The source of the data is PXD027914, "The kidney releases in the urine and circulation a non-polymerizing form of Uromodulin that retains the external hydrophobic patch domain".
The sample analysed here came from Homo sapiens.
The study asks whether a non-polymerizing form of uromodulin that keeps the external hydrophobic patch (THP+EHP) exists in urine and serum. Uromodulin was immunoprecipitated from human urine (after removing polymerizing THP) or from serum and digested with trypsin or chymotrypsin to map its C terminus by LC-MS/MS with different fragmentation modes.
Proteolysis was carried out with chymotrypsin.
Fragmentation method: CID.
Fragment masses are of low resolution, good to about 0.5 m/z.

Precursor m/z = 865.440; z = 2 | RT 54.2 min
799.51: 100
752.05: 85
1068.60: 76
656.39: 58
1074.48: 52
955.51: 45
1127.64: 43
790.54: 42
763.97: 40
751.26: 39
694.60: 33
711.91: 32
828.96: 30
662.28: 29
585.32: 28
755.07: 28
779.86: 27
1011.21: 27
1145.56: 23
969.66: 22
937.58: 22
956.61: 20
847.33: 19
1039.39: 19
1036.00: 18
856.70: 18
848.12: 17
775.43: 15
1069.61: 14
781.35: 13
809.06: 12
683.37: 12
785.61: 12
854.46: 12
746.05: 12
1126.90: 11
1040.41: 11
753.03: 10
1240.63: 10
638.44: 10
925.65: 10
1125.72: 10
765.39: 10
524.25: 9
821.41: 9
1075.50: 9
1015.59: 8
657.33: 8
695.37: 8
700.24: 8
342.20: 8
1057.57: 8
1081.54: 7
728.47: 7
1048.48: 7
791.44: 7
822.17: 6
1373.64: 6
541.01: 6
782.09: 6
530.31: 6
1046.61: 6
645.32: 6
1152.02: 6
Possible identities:
- SLRVEAPTTLGDNTAAN (near certain)
Elemental formula: C71H120N22O28
Theoretical neutral mass: 1728.8642 Da
Matched intensity: 48%
Cleavages seen: 12 of 16
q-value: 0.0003
Observed mass: 1728.865 Da
Residues the ladder does not order: S1-L2, V4-E5, P7-T8, N13-T14
Fragment assignments: 585.32 = b(5), 638.44 = b(6)-H2O, 645.32 = y(7)-NH3, 656.39 = b(6), 657.33 = b(6) iso1, 662.28 = y(7), 728.47 = b(14)^2+, 763.97 = b(15)^2+, 765.39 = y(15)^2+, 775.43 = y(8), 799.51 = b(16)^2+, 854.46 = b(8), 856.70 = precursor-H2O^2+, 937.58 = b(9)-H2O, 955.51 = b(9), 956.61 = b(9) iso1, 1057.57 = y(11)-NH3, 1068.60 = b(10), 1069.61 = b(10) iso1, 1074.48 = y(11), 1075.50 = y(11) iso1, 1125.72 = b(11), 1145.56 = y(12), 1240.63 = b(12), 1373.64 = y(14)